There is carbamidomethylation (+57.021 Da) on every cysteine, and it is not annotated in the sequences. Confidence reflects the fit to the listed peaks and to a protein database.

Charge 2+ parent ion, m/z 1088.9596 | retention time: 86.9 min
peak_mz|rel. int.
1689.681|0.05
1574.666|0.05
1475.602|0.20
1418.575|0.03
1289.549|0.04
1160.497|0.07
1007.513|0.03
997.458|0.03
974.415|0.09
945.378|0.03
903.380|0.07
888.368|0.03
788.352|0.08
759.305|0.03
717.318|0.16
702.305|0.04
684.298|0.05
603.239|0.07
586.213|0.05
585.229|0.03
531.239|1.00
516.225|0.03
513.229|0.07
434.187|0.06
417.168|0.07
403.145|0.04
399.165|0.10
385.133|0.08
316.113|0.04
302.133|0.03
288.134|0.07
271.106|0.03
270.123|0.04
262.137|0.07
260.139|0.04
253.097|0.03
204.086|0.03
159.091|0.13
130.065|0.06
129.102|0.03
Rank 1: WTEADVGEEWADAWPGDDK
P(correct): 0.99
Competing matches: nothing close
Molecular formula: C97H129N23O35
Monoisotopic mass: 2175.9021 Da
Matched intensity: 89%
Backbone bonds with an ion: 15 of 18
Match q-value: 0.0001
Protein match: Protein TIC 100 (AXG93_4273s1270, A0A176VGH9)
Protein positions: 133-151
Order taken from the database: W1-T2, G16-D17, D18-K19
Ions assigned:
- y_5, 531.239
- y_13, 1475.602
- y_6, 717.318
- imm. W, 159.091
- b_3-H2O, 399.165
- y_9, 974.415
- internal-PGDD, 385.133
- y_7, 788.352
- y_5-H2O, 513.229
- b_5, 603.239
- y_8, 903.380
- y_10, 1160.497
- b_3, 417.168
- y_2, 262.137
- b_2, 288.134
- y_4, 434.187
- b_6-H2O, 684.298
- y_14, 1574.666
- y_15, 1689.681
- b_6, 702.305
- y_11, 1289.549
- b_2-H2O, 270.123
- internal-EAD, 316.113
- a_2, 260.139
- b_5-H2O, 585.229
- internal-TEA, 302.133
- y_1-H2O, 129.102
- y_17(2+), 945.378
- b_8, 888.368
- y_12, 1418.575

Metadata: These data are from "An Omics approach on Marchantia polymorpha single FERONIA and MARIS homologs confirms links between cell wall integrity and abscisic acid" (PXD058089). Organism: Marchantia polymorpha. Conditions of this sample: run type: fraction series; material: thallus with rhizoids; pooled conditions: Tak-1, Tak-2, Mpfer-1, Mpmri-1; extract: strong cation exchange fractionation; fraction: SCX fraction 5. Enzyme: trypsin. Acquired on Q Exactive Plus with HCD.